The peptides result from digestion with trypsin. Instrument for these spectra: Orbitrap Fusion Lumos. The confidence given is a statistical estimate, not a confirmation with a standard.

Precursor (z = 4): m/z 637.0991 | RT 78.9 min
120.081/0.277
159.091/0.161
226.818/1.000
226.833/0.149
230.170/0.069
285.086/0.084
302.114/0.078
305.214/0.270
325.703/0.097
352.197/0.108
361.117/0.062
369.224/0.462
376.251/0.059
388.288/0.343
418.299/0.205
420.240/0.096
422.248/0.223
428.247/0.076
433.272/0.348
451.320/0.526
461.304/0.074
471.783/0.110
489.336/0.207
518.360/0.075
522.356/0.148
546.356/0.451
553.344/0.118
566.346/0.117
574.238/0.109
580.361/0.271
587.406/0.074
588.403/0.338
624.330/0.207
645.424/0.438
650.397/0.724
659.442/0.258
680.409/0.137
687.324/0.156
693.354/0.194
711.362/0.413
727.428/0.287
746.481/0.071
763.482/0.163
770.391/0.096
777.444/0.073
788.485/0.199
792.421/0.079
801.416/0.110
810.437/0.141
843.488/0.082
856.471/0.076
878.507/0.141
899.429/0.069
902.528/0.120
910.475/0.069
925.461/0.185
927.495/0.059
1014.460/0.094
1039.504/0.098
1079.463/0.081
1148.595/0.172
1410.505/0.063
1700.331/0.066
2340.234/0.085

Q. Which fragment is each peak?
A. 120.08 (Imm-F) | 305.21 (intact tag) | 420.24 (b1) | 451.32 (y1) | 580.36 (y2) | 624.33 (b3) | 680.41 (y6^2) | 693.35 (b4-18) | 711.36 (b4) | 727.43 (y3) | 792.42 (b5-18) | 810.44 (b5) | 856.47 (y4) | 910.48 (y5-17) | 925.46 (b6) | 1039.50 (b7)

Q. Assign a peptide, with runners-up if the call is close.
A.
#1 (tmtpro)-DFGSVDNFK(tmtpro)AEFEK(tmtpro), probability 0.99
Probably co-isolated: (tmtpro)-ALVAENMDLPAIPPR (3+, m/z 637.69): 369.22 (y3) | 489.34 (b2) | 553.34 (y5) | 588.40 (b3) | 650.40 (y6) | 659.44 (b4) | 763.48 (y7) | 788.49 (b5) | 878.51 (y8) | 902.53 (b6) | 1148.60 (b8)